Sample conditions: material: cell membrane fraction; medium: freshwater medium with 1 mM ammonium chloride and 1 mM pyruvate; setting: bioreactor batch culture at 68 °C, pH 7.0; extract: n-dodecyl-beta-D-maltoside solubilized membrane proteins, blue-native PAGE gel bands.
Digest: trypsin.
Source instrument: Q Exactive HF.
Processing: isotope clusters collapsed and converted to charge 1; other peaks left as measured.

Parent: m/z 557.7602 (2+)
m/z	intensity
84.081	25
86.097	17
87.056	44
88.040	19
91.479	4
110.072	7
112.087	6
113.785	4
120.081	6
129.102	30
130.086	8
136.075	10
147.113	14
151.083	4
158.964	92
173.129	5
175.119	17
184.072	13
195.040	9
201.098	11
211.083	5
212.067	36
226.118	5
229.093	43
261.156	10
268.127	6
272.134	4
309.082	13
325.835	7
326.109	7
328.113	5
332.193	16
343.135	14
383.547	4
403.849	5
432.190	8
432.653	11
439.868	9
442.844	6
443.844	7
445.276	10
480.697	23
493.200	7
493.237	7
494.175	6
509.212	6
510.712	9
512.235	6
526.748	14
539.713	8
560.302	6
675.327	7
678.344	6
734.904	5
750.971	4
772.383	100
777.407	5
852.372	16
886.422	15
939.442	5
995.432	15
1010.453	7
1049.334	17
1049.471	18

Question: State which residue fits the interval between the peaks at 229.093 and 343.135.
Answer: A gap of 114.042 fits asparagine (N), residue mass 114.043.

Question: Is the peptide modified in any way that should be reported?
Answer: No, none.

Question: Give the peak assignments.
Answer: y1 +K at 147.113, y2 +N at 261.156, y3 +A at 332.193, y4 +L at 445.276, y5 +D at 560.302, y6 +D at 675.327, y7 +P at 772.383, y8 +N at 886.422, b2 +NN at 229.093, b3 +N at 343.135, y1-H2O at 129.102, y1-NH3 at 130.086, b2-H2O at 211.083, b2-NH3 at 212.067, b3-NH3 at 326.109, a1 at 87.056, a2 at 201.098, PDD internal at 328.113, PDDLA internal at 512.235, immonium K-NH3 at 84.081, immonium L/I at 86.097, immonium D at 88.040

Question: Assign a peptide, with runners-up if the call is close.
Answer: NNNPDDLANK
Probability correct: 0.99